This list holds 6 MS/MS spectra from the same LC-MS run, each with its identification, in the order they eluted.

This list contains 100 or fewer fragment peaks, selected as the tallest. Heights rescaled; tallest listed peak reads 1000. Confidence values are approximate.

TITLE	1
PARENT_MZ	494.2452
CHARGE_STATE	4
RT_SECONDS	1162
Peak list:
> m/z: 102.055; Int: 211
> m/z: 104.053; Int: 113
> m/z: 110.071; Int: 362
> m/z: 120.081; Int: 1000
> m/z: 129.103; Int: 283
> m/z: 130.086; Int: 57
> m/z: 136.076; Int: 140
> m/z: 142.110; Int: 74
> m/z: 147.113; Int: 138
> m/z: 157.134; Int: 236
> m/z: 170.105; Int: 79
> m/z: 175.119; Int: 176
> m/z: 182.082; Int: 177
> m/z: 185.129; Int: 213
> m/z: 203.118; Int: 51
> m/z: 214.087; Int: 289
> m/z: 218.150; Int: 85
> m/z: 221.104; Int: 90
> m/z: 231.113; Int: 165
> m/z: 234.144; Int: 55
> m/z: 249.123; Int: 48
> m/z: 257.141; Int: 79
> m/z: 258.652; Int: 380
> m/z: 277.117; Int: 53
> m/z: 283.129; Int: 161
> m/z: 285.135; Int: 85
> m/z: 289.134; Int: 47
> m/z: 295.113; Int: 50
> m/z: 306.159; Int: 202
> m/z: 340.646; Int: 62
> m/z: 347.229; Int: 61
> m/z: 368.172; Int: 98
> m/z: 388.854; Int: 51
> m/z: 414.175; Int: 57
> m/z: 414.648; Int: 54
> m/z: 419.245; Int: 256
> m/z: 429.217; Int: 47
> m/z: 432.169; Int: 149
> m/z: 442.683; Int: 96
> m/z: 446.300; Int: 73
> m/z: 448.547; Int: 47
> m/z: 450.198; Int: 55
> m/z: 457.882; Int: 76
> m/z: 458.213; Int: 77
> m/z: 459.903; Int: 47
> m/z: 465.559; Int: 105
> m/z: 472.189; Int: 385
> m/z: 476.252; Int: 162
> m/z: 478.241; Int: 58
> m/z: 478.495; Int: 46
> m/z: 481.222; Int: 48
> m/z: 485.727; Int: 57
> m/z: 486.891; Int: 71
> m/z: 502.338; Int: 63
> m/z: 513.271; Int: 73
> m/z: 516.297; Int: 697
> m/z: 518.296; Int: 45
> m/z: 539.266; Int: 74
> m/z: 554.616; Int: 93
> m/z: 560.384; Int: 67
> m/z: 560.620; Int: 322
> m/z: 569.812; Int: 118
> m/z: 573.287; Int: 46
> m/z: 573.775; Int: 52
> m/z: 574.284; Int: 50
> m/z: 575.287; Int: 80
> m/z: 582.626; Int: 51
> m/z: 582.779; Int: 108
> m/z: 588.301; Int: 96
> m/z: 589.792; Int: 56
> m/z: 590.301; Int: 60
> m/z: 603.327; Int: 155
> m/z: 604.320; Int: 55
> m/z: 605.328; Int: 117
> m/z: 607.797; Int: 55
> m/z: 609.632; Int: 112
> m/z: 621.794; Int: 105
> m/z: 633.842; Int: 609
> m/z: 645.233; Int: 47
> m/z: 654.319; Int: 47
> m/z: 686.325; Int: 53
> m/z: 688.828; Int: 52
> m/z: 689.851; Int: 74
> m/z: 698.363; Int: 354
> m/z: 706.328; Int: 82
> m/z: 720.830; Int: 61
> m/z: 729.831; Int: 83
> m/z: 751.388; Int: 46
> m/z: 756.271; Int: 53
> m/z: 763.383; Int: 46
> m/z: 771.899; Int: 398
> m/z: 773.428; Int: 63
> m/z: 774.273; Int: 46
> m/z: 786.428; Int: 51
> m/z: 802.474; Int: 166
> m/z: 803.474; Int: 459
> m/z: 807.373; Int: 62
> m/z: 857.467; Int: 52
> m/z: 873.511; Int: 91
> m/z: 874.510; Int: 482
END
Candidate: FM[Oxidation]HFEGAIRHESPLMR
Confidence in the match: 0.99
Could also be: none
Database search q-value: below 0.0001 | Observed mass: 1972.952 Da
Peak assignments: 175.119 y(1); 306.159 y(2); 419.245 y(3); 516.297 y(4); 258.652 y(4)++; 603.327 y(5); 513.271 y(8)++; 569.812 y(9)++; 605.328 y(10)++; 633.842 y(11)++; 698.363 y(12)++; 771.899 y(13)++; 560.620 y(14)+++; 609.632 y(15)+++; 295.113 b(2); 432.169 b(3); 621.794 b(10)++; 686.325 b(11)++; 457.882 b(11)+++; 729.831 b(12)++; 486.891 b(12)+++; 289.134 y(2)-NH3; 689.851 y(12)-NH3++; 763.383 y(13)-NH3++; 231.113 b(2)-CH4SO; 368.172 b(3)-CH4SO; 720.830 b(12)-H2O++; 478.241 prec-CH4SO++++; 249.123 internal FE-CO; 257.141 internal HF-CO; 277.117 internal FE; 285.135 internal HF; 414.175 internal HFE; 429.217 internal SPLM; 102.055 imm(E); 104.053 imm(M); 110.071 imm(H); 120.081 imm(F); 458.213 b(11)+++ isotope; 478.495 prec-CH4SO++++ isotope
Another precursor seems to contribute: IANEIVLSK/2 at m/z 493.80, with 147.113 y(1); 185.129 b(2); 234.144 y(2); 347.229 y(3); 446.300 y(4); 802.474 y(7); 873.511 y(8)

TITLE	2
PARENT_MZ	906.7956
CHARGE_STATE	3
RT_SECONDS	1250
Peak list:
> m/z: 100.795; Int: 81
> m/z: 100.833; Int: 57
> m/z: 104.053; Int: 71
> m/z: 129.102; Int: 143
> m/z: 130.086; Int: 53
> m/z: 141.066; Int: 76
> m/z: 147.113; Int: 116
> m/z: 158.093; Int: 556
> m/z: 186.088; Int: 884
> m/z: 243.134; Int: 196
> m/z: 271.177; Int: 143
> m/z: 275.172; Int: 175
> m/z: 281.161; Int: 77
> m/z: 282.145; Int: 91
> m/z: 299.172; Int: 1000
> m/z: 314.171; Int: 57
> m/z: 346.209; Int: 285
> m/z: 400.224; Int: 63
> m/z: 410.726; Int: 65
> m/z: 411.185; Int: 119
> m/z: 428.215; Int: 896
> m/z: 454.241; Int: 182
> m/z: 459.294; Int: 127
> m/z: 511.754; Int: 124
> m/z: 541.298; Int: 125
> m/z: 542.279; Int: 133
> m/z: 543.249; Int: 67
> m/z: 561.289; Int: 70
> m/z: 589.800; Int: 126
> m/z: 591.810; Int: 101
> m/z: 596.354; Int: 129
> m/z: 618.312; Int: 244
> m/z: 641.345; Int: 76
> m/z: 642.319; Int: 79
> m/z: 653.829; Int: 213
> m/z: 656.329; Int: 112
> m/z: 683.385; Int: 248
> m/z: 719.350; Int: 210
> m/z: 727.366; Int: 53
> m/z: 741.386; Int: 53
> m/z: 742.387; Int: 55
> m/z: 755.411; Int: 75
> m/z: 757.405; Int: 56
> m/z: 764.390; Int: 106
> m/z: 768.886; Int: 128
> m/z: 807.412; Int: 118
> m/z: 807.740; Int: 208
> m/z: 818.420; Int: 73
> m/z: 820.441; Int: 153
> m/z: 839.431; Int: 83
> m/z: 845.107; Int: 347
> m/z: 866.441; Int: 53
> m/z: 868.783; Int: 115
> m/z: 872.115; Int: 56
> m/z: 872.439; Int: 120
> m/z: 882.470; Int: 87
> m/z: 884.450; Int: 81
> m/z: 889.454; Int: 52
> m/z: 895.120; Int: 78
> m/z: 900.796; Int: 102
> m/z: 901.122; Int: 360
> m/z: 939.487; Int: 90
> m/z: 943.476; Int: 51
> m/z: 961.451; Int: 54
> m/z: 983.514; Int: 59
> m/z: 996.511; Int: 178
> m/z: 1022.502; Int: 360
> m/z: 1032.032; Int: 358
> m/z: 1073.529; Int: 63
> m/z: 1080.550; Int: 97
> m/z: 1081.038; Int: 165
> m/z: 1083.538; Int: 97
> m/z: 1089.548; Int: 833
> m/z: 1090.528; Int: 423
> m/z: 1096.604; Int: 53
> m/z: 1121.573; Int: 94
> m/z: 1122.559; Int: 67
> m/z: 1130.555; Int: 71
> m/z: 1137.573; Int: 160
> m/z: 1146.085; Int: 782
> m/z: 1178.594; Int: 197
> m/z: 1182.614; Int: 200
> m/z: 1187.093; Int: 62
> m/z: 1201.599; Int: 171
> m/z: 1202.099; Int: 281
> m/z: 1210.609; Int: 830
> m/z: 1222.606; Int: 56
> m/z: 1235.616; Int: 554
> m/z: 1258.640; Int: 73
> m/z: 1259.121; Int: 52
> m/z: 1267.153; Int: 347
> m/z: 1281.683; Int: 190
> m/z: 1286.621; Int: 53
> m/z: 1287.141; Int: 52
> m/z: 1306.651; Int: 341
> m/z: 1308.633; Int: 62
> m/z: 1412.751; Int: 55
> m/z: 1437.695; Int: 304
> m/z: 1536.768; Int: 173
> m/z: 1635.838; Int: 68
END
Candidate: NALEIDANNKVVMAGGVDSHSHIAGAK
Confidence in the match: 0.99
Could also be: none
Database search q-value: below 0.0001 | Observed mass: 2717.365 Da
Peak assignments: 147.113 y(1); 275.172 y(3); 346.209 y(4); 459.294 y(5); 596.354 y(6); 683.385 y(7); 820.441 y(8); 410.726 y(8)++; 454.241 y(9)++; 1022.502 y(10); 511.754 y(10)++; 1121.573 y(11); 561.289 y(11)++; 1178.594 y(12); 589.800 y(12)++; 1235.616 y(13); 618.312 y(13)++; 1306.651 y(14); 653.829 y(14)++; 1437.695 y(15); 719.350 y(15)++; 1536.768 y(16); 768.886 y(16)++; 1635.838 y(17); 818.420 y(17)++; 882.470 y(18)++; 939.487 y(19)++; 996.511 y(20)++; 1032.032 y(21)++; 1089.548 y(22)++; 1146.085 y(23)++; 1210.609 y(24)++; 807.412 y(24)+++; 1267.153 y(25)++; 868.783 y(26)+++; 186.088 b(2); 299.172 b(3); 428.215 b(4); 541.298 b(5); 656.329 b(6); 727.366 b(7); 1083.538 b(10); 542.279 b(10)++; 1182.614 b(11); 591.810 b(11)++; 1281.683 b(12); 641.345 b(12)++; 742.387 b(14)++; 1130.555 b(22)++; 1187.093 b(23)++; 1222.606 b(24)++; 129.102 y(1)-H2O; 130.086 y(1)-NH3; 1081.038 y(22)-NH3++; 1137.573 y(23)-NH3++; 1201.599 y(24)-H2O++; 1202.099 y(24)-NH3++; 1258.640 y(25)-NH3++; 281.161 b(3)-H2O; 282.145 b(3)-NH3; 411.185 b(4)-NH3; 158.093 a(2); 271.177 a(3); 900.796 prec-H2O+++; 901.122 prec-NH3+++; 243.134 internal LE; 314.171 internal ALE; 104.053 imm(M); 807.740 y(24)+++ isotope

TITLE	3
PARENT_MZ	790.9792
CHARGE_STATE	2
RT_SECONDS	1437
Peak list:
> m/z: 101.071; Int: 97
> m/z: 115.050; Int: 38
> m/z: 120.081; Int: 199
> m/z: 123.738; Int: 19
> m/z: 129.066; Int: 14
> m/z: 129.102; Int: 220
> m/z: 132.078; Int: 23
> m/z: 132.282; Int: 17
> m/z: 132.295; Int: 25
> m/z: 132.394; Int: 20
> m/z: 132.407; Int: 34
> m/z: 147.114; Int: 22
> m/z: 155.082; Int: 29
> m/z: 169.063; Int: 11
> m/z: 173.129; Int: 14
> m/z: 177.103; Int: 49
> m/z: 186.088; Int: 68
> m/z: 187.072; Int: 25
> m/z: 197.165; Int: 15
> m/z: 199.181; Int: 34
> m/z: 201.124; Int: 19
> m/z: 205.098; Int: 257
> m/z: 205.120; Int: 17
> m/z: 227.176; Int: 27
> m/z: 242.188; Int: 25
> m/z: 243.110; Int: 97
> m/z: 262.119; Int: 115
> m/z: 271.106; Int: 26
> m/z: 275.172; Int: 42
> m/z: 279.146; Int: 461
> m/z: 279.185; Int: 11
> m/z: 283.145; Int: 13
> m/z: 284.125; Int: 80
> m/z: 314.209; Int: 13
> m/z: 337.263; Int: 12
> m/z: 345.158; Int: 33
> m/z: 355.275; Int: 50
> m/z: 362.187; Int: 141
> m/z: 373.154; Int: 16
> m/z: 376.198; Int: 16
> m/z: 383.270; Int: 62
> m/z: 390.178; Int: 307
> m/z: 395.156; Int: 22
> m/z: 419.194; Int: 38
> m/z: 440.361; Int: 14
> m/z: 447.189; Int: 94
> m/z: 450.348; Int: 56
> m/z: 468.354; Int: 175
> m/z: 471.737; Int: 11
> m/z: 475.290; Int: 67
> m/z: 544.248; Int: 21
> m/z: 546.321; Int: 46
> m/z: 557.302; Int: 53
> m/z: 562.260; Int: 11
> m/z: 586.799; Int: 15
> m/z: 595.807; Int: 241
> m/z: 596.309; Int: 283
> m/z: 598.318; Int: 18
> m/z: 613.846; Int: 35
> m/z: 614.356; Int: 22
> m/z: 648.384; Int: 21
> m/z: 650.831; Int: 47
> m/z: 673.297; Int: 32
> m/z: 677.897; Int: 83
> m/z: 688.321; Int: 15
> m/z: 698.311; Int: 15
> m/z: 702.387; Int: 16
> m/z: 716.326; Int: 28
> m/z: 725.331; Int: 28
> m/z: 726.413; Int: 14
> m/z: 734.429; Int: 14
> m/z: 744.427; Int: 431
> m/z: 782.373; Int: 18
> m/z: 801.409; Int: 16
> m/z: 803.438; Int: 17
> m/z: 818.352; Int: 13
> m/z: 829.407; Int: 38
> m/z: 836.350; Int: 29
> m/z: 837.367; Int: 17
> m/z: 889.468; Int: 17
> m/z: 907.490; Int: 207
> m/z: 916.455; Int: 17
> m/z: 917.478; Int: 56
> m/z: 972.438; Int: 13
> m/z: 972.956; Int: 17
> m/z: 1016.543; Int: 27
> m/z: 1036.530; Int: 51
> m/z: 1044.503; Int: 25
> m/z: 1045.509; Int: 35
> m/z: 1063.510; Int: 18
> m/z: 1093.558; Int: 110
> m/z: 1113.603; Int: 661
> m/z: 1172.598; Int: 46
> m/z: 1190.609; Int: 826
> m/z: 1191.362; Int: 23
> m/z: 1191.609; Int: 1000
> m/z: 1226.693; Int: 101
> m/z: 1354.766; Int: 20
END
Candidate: IIKLPVNTTAVNAAR
Confidence in the match: 0.99
Could also be: none
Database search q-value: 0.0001 | Observed mass: 1579.944 Da
Peak assignments: 702.387 y(7); 803.438 y(8); 917.478 y(9); 1016.543 y(10); 1113.603 y(11); 557.302 y(11)++; 1226.693 y(12); 613.846 y(12)++; 1354.766 y(13); 677.897 y(13)++; 734.429 y(14)++; 227.176 b(2); 355.275 b(3); 468.354 b(4); 337.263 b(3)-H2O; 450.348 b(4)-H2O; 199.181 a(2); 440.361 a(4)

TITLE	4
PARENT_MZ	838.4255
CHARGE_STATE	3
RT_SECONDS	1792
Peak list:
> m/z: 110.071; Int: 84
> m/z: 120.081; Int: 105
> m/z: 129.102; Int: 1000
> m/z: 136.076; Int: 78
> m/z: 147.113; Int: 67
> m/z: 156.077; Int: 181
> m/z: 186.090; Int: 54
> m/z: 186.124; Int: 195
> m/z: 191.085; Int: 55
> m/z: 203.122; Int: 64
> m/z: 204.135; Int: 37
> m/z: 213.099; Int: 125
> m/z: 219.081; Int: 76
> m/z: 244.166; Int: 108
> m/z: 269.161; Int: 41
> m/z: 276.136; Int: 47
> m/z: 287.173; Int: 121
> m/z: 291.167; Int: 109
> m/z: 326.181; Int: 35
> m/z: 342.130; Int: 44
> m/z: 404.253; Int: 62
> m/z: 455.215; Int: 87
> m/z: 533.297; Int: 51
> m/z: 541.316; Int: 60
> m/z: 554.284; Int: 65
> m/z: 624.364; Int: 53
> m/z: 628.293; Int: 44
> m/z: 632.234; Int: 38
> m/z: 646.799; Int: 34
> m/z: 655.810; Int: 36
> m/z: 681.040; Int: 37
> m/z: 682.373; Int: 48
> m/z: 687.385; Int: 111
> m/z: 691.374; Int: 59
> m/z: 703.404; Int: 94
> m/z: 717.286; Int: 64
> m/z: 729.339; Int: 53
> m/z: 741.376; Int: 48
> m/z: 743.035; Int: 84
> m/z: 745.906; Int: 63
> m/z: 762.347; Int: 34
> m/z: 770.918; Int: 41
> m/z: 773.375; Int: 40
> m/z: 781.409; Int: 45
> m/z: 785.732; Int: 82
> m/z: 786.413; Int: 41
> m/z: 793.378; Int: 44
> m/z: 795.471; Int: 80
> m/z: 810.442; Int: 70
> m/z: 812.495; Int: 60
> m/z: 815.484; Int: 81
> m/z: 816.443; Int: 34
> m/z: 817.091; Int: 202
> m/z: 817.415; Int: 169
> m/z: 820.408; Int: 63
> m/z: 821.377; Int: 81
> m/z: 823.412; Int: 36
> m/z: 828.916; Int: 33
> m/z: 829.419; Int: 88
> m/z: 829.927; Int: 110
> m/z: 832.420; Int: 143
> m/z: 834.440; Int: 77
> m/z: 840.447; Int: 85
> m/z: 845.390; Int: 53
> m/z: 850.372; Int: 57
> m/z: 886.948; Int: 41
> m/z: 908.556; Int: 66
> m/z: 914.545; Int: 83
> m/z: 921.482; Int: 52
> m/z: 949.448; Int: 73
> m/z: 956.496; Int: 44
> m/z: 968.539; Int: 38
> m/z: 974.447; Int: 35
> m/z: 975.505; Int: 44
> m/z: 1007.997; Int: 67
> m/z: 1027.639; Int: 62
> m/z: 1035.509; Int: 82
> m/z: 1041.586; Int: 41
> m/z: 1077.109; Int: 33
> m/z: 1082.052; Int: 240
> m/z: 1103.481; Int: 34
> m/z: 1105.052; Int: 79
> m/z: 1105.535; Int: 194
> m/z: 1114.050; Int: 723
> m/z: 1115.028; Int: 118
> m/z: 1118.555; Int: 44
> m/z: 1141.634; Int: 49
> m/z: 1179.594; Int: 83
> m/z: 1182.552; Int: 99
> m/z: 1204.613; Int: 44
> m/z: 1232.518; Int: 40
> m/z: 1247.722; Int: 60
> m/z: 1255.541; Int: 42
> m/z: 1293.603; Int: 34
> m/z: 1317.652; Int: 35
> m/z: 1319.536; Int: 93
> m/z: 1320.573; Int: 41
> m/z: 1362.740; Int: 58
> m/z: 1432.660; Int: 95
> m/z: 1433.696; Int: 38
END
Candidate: TGKPDEIVKILSEEEKDEM[Oxidation]IGH
Confidence in the match: 0.99
Could also be: none
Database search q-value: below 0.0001 | Observed mass: 2512.255 Da
Peak assignments: 156.077 y(1); 213.099 y(2); 326.181 y(3); 717.286 y(6); 845.390 y(7); 1103.481 y(9); 1232.518 y(10); 1319.536 y(11); 886.948 y(15)++; 1007.997 y(17)++; 1114.050 y(19)++; 743.035 y(19)+++; 785.732 y(20)+++; 287.173 b(3); 628.293 b(6); 741.376 b(7); 840.447 b(8); 968.539 b(9); 541.316 b(10)++; 956.496 b(17)++; 1179.594 b(21)++; 1255.541 y(11)-CH4SO; 1082.052 y(19)-CH4SO++; 1105.052 y(19)-H2O++; 1105.535 y(19)-NH3++; 269.161 b(3)-H2O; 823.412 b(8)-NH3; 817.091 prec-CH4SO+++; 832.420 prec-H2O+++; 342.130 internal PDE; 455.215 internal PDEI; 554.284 internal PDEIV; 682.373 internal PDEIVK; 110.071 imm(H)
Another precursor seems to contribute: SMFQM[Oxidation]NSMGLEISGK/2 at m/z 838.38, with 147.113 y(1); 204.135 y(2); 219.081 b(2); 291.167 y(3); 404.253 y(4); 533.297 y(5); 703.404 y(7); 834.440 y(8); 1035.509 y(10); 1182.552 y(11)

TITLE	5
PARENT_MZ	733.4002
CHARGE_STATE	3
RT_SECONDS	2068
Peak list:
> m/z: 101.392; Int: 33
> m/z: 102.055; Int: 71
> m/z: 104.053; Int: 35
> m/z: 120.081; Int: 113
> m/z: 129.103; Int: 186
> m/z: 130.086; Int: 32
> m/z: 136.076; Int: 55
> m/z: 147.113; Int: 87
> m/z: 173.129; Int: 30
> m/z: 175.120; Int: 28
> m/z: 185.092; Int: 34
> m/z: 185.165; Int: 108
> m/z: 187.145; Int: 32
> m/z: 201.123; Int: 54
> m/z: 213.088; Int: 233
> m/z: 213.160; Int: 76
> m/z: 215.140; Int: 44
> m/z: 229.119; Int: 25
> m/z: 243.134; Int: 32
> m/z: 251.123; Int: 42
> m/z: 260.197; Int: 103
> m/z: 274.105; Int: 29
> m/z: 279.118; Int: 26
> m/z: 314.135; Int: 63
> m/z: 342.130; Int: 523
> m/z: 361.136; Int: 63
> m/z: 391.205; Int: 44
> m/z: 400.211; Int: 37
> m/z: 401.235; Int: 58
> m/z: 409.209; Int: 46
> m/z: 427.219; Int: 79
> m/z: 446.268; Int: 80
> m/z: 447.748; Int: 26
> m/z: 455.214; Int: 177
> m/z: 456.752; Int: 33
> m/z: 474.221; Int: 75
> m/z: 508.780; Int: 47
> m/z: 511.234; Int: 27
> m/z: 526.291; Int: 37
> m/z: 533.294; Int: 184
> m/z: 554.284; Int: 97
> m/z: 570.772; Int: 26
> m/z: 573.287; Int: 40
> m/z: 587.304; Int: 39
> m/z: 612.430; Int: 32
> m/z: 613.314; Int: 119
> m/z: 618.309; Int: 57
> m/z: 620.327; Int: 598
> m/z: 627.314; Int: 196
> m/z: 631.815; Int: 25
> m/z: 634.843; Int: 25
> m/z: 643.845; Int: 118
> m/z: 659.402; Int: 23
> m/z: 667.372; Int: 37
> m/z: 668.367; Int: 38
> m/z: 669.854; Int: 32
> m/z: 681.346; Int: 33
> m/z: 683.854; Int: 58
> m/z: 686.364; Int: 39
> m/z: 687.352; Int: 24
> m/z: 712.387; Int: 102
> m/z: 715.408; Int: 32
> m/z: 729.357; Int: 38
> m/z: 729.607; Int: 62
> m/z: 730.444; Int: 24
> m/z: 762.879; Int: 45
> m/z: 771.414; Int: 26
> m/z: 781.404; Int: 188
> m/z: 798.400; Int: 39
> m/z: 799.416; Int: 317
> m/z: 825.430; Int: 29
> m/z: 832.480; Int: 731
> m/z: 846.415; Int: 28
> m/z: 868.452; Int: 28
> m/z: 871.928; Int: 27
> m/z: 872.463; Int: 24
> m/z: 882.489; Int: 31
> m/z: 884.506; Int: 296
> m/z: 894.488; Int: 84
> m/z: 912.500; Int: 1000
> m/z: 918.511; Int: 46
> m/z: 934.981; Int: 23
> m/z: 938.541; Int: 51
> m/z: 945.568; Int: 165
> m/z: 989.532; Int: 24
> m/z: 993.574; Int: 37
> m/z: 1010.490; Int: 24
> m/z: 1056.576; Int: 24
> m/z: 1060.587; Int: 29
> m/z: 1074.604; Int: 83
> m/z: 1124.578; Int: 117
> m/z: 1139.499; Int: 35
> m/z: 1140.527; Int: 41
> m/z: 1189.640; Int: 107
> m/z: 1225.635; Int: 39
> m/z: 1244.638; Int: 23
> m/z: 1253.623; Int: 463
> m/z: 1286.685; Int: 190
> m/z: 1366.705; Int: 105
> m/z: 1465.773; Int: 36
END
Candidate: IMRPDVSLPDEIVISSGEIK
Confidence in the match: 0.99
Could also be: none
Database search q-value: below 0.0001 | Observed mass: 2197.179 Da
Peak assignments: 147.113 y(1); 260.197 y(2); 446.268 y(4); 533.294 y(5); 620.327 y(6); 832.480 y(8); 945.568 y(9); 1074.604 y(10); 1189.640 y(11); 1286.685 y(12); 643.845 y(12)++; 401.235 b(3); 201.123 b(3)++; 613.314 b(5); 712.387 b(6); 799.416 b(7); 400.211 b(7)++; 912.500 b(8); 456.752 b(8)++; 1124.578 b(10); 1253.623 b(11); 627.314 b(11)++; 1366.705 b(12); 683.854 b(12)++; 1465.773 b(13); 129.103 y(1)-H2O; 130.086 y(1)-NH3; 715.408 y(7)-H2O; 634.843 y(12)-H2O++; 781.404 b(7)-H2O; 391.205 b(7)-H2O++; 894.488 b(8)-H2O; 447.748 b(8)-H2O++; 554.284 b(10)-NH3++; 618.309 b(11)-H2O++; 868.452 b(16)-NH3++; 884.506 a(8); 1225.635 a(11); 185.092 internal PD-CO; 185.165 internal IV-CO; 213.088 internal PD; 213.160 internal IV; 215.140 internal EI-CO; 243.134 internal EI; 274.105 internal SGE; 342.130 internal PDE; 361.136 internal SSGE; 455.214 internal LPDE; 667.372 internal PDEIVI; 102.055 imm(E); 104.053 imm(M)

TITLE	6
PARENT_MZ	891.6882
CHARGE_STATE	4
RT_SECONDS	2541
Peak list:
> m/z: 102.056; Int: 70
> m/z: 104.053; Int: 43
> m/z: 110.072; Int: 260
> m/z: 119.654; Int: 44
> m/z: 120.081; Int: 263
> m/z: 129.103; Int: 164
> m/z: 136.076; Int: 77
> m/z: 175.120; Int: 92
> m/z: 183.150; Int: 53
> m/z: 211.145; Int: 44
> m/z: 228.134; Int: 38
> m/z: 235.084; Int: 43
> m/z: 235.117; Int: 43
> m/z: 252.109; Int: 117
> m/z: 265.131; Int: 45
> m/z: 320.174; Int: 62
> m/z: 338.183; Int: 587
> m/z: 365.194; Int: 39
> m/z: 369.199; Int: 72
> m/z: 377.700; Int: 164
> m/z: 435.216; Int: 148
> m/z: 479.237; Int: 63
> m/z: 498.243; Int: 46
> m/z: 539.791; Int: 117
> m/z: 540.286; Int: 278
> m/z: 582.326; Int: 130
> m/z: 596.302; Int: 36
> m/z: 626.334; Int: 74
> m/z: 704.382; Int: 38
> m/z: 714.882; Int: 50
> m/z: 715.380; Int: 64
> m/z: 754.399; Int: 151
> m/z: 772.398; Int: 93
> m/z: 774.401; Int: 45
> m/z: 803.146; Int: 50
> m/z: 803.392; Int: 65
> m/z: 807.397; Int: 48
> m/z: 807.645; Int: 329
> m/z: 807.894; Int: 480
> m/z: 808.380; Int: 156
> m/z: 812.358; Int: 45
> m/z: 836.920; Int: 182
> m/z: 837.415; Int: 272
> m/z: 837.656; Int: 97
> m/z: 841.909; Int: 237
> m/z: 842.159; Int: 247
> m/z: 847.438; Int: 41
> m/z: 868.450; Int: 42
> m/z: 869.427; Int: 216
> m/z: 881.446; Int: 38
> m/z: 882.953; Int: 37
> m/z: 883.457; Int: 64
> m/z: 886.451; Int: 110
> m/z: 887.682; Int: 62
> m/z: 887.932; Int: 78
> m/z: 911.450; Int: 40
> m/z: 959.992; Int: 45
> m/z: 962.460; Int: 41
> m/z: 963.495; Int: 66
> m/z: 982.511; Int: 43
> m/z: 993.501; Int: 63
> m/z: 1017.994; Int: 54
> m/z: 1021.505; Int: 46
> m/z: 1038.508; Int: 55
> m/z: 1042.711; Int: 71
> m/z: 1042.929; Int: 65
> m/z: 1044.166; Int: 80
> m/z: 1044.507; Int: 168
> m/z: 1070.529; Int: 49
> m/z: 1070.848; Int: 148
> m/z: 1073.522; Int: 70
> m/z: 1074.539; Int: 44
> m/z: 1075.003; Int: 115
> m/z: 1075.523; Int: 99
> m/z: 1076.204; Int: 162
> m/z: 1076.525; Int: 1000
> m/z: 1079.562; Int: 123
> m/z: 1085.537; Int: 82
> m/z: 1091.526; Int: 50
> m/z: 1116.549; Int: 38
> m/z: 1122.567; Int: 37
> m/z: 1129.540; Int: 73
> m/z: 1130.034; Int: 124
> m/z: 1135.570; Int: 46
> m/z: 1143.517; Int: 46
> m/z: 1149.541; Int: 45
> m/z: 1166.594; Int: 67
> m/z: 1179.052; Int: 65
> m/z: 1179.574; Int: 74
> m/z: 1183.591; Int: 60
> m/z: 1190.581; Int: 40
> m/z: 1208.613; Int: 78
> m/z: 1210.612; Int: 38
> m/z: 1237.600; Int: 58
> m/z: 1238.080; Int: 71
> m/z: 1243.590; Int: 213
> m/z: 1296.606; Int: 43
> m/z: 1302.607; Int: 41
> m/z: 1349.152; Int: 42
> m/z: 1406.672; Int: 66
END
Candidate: TVHPPLEEMDFVEDYARDLVEPLNGAKEGHR
Confidence in the match: 0.90
Could also be: none
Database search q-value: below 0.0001 | Observed mass: 3562.724 Da
Peak assignments: 175.120 y(1); 369.199 y(3); 498.243 y(4); 626.334 y(5); 754.399 y(7); 377.700 y(7)++; 868.450 y(8); 539.791 y(10)++; 1076.204 y(28)+++; 807.397 y(28)++++; 338.183 b(3); 774.401 b(7); 1149.541 b(10); 1296.606 b(11); 1129.540 b(19)++; 1179.052 b(20)++; 1243.590 b(21)++; 963.495 y(9)-H2O; 1190.581 y(11)-NH3; 1076.525 y(19)-NH3++; 320.174 b(3)-H2O; 102.056 imm(E); 104.053 imm(M); 110.072 imm(H); 120.081 imm(F); 136.076 imm(Y); 1130.034 b(19)++ isotope

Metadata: Organisms in this study: Nitratidesulfovibrio vulgaris str. Hildenborough and Methanococcus maripaludis S2. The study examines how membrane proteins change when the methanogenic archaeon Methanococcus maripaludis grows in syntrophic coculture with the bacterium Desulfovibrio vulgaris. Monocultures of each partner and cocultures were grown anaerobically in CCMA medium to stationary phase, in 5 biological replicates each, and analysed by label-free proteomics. Experimental condition: treatment: monoculture; material: whole cells; medium: CCMA medium, anaerobic, 37 °C; time: stationary phase. Protease for the digest: trypsin. MS2 spectra: HCD, acquired on Orbitrap Exploris 480.